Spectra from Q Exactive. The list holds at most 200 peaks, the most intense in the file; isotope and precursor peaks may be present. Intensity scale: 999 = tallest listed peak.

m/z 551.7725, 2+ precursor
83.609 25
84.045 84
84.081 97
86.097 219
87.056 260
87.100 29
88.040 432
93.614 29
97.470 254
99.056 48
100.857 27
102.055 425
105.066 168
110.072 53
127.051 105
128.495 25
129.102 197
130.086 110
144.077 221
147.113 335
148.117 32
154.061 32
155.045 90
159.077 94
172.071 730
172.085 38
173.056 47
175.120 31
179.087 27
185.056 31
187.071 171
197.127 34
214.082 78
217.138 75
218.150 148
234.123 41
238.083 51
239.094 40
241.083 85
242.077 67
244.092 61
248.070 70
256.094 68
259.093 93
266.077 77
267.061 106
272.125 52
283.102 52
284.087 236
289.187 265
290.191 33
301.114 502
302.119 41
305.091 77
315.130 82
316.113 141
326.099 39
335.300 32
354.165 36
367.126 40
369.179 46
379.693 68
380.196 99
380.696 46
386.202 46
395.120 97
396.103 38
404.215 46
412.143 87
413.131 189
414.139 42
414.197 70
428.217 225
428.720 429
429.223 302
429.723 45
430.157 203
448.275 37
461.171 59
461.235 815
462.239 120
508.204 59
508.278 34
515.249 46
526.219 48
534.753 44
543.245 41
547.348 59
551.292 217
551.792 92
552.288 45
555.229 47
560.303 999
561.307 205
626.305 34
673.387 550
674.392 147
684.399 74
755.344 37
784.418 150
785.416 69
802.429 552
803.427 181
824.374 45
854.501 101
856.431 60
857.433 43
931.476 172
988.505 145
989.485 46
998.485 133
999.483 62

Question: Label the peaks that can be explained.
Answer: immonium E-H2O at 84.045; immonium K-NH3 at 84.081; immonium E at 102.055; y1-H2O at 129.102; y1-NH3 at 130.086; y1 at 147.113; y1 isotope at 148.117; y2 at 218.150; b2-H2O at 283.102; y3 at 289.187; y3 isotope at 290.191; b2 at 301.114; b2 isotope at 302.119; b3-H2O at 412.143; b3 at 430.157; precursor-NH3++ at 543.245; y6 at 673.387; y6 isotope at 674.392; y7-H2O at 784.418; y7-H2O isotope at 785.416; y7 at 802.429; y7 isotope at 803.427; y8 at 931.476

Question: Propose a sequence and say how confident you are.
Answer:
#1 [Acetyl]-EEEERVAAK - almost certain

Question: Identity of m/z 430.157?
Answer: m/z 430.157: b3, the first 3 residues (EEE), charge 1+.